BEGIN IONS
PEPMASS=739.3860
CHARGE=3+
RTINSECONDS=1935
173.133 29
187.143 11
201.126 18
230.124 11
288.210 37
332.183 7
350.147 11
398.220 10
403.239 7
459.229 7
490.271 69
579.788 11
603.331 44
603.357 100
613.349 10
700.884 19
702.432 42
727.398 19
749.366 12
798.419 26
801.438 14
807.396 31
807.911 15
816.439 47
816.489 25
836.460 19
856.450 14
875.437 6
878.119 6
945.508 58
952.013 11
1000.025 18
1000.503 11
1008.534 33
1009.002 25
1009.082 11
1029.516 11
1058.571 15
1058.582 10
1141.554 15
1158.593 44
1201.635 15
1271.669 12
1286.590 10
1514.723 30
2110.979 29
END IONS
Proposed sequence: SLNTEENKLELENVISDLR
Assignment confidence: 99%
Runners-up: none
PTMs: none
Chemical formula: C93H158N26O36
Precursor mass error: +1.3 ppm
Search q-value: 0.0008
Protein match: TROVE domain-containing protein (T265_00630, A0A075A2B9)
Residues: 347-365
Species: Opisthorchis viverrini
Fragment matches:
m/z 288.210: y2
m/z 403.239: y3
m/z 490.271: y4
m/z 603.357: y5
m/z 702.432: y6
m/z 816.439: y7
m/z 945.508: y8
m/z 1058.582: y9
m/z 836.460: y14++
m/z 1008.534: y17++
m/z 201.126: b2
m/z 1029.516: b9
m/z 1158.593: b10
m/z 579.788: b10++
m/z 1271.669: b11
m/z 700.884: b12++
m/z 1514.723: b13
m/z 807.396: b14++
m/z 798.419: y7-H2O
m/z 1000.025: y17-NH3++
m/z 398.220: b4-H2O
m/z 1141.554: b10-NH3
m/z 749.366: b13-NH3++
m/z 173.133: a2
m/z 807.911: b14++ 13C

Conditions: The sample was obtained from Opisthorchis viverrini. The study characterises the proteome of purified 120k extracellular vesicles secreted by adult Opisthorchis viverrini liver flukes. The vesicles were split by sequential extraction into surface peptides released by trypsin shaving, intravesicular cargo proteins and membrane proteins. Cargo and membrane proteins were each run on a gel and cut into five slices. Vesicles from adult fluke culture medium purified by ultracentrifugation and an iodixanol gradient; trypsin shaving, sonication cargo release, Triton/SDS membrane solubilisation; in-gel digestion (5 slices); Eksigent nanoLC C18, TripleTOF 6600, positive mode, information-dependent acquisition. The sample: material: 120k extracellular vesicles from adult worm excretory/secretory products; medium: RPMI 1640 with 1% glucose; extract: intravesicular cargo proteins (sonication release); fraction: gel slice 5. Digested with trypsin. Run on TripleTOF 6600.